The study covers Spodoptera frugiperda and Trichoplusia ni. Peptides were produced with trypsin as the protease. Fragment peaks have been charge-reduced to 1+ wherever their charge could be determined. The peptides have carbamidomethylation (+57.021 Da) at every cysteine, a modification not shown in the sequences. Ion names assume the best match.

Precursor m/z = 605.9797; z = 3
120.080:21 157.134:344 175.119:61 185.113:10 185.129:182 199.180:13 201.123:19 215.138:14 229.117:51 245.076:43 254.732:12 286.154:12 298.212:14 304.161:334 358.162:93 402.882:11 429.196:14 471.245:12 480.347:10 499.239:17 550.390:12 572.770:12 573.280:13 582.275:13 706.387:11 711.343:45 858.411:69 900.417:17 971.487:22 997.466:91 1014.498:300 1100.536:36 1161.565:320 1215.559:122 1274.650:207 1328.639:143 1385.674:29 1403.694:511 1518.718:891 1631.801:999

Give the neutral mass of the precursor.
1814.917 Da, i.e. (m/z − 1.00728) × 3.

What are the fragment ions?
y1 +R (175.12), y2 +E (304.16), y9 (1014.50), y10 +F (1161.57), y11 +L (1274.65), y12 +E (1403.69), y13 +D (1518.72), y14 +I (1631.80), b2 +AI (185.13), b3 +I (298.21), y2-H2O (286.15), y8-NH3 (900.42), y9-NH3 (997.47), y9-NH3 2+ (499.24), y10-NH3 2+ (572.77), y12-H2O (1385.67), a2 (157.13), ID-CO internal (201.12), ID internal (229.12), DE internal (245.08), IDE internal (358.16), IIDE internal (471.25), imm F (120.08)

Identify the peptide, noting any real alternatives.
AIIDELFPAAAERDER
Estimated confidence: almost certain, 99%

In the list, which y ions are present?
y1, y2, y9, y10, y11, y12, y13 and y14.

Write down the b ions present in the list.
b2 and b3.